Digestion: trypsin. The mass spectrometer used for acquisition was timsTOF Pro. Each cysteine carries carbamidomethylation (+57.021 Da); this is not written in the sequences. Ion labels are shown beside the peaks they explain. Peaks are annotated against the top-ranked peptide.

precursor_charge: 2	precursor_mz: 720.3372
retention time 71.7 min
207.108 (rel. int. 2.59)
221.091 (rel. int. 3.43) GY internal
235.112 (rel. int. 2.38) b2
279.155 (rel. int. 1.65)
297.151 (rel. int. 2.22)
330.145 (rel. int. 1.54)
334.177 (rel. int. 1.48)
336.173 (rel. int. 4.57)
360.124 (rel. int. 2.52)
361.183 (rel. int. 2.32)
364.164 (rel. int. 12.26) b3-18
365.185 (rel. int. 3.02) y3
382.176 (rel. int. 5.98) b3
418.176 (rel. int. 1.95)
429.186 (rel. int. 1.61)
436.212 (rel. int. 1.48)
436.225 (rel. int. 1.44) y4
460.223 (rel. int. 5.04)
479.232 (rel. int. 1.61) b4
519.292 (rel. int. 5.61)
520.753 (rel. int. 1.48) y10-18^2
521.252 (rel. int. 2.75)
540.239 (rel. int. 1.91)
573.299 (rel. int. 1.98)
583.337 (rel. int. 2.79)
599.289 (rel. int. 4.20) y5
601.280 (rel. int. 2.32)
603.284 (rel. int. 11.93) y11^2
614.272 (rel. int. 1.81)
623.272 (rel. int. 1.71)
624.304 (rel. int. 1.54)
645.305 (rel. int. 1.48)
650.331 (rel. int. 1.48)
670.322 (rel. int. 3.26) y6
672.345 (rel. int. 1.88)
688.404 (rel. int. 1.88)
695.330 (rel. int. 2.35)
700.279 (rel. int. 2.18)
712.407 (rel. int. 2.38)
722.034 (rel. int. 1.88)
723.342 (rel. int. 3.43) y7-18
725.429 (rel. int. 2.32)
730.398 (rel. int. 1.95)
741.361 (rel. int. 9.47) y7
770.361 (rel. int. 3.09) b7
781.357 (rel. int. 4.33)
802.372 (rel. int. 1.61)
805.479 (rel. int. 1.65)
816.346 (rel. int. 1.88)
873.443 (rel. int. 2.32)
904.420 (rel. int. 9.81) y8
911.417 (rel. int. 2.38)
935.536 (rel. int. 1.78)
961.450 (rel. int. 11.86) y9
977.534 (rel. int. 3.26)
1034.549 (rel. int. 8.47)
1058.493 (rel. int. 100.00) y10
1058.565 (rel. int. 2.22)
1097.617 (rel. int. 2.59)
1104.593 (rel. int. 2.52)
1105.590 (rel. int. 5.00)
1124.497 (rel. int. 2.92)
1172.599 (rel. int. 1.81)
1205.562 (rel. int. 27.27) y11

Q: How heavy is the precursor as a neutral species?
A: 1438.660 Da, found by subtracting 1.00728 from the m/z and multiplying the difference by 2.

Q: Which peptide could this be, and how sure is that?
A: FSFPGYAAYASMK
Estimated confidence: 99%
Close rivals: none

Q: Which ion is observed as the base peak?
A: Ion: y10. m/z: 1058.493. Corresponds to the last 10 residues (PGYAAYASMK), charge 1+.

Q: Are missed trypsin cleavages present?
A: None present.

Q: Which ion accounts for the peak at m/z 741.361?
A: What appears at m/z 741.361 is y7, namely the last 7 residues (AAYASMK), charge 1+.

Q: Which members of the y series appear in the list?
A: y3, y4, y5, y6, y7, y8, y9, y10 and y11.